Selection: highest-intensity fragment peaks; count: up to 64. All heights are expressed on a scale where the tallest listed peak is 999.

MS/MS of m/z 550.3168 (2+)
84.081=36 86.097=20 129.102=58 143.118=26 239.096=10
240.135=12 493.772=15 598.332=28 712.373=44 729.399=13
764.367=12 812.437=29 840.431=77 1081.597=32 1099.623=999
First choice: GLARAENQKL
Est. probability: 90%
PTMs: none
Molecular formula: C46H82N16O15
Calculated monoisotopic mass: 1098.6146 Da
Precursor error: +4.1 ppm
Matched intensity: 89%
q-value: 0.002
Taxon: Homo sapiens
Neutral mass: 1098.619 Da
Order not shown by the fragments: G1-E6, K9-L10
Peak identities:
84.081 → immonium K-NH3
86.097 → immonium L/I
143.118 → a2
598.332 → b6
712.373 → b7
812.437 → a8
840.431 → b8
1099.623 → precursor

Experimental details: Origin (species): Homo sapiens. The sample: run type: fraction series; strain: SK-N-MC expressing HLA-A*02:01; material: cells; health: Ewing sarcoma; treatment: untreated; extract: HLA class I peptides (bb7.2 immunoprecipitation); fraction: 2. No protease was added before measurement. Instrument used: Orbitrap Fusion.